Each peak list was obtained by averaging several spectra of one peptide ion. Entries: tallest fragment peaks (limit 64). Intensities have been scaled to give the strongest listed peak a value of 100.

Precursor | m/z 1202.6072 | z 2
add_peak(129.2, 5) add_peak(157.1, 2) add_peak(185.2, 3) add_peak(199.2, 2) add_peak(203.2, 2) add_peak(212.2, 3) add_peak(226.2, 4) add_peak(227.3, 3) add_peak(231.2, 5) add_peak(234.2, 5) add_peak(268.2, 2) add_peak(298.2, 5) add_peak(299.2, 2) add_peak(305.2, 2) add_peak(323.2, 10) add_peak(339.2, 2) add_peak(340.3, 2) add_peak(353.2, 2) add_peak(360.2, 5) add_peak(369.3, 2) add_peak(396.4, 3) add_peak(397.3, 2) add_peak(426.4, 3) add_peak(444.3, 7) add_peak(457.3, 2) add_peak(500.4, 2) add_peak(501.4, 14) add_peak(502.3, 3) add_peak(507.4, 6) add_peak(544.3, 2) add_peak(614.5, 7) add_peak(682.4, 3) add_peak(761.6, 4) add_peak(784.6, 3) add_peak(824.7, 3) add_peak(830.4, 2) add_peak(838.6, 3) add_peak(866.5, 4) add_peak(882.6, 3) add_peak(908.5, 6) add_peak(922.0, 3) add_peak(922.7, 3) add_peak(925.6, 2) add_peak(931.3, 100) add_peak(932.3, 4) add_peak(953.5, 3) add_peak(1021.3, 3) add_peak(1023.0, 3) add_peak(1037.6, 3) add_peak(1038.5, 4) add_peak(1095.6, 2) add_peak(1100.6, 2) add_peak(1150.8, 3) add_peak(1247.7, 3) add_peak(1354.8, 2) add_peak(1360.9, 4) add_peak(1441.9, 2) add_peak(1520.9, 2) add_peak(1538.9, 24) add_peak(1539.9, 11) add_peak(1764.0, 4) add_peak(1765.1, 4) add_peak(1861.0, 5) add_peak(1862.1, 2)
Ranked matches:
- TEEPSPPQPSGFLEFFLGPLSK - firm, 99%
Backbone bonds with an ion: 16 of 21; Residues whose order the peaks leave open: T1-E2, P7-Q8, G11-F12, P19-L20, S21-K22
Peak annotations: [(129.2, "y1-18"), (203.2, "a2"), (231.2, "b2"), (234.2, "y2"), (360.2, "b3"), (426.4, "y4-18"), (444.3, "y4"), (457.3, "b4"), (501.4, "y5"), (502.3, "y5 iso1"), (544.3, "b5"), (614.5, "y6"), (761.6, "y7"), (838.6, "a8"), (866.5, "b8"), (882.6, "y16(2+)"), (908.5, "y8"), (931.3, "y17(2+)"), (1023.0, "y19(2+)"), (1037.6, "y9"), (1150.8, "y10"), (1354.8, "y12"), (1441.9, "y13"), (1520.9, "y14-18"), (1538.9, "y14"), (1539.9, "y14 iso1"), (1764.0, "y16"), (1765.1, "y16 iso1")]

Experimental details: This sample is of Zea mays origin. Acquired with HCD fragmentation. MS2 resolution: low (0.5 m/z tolerance).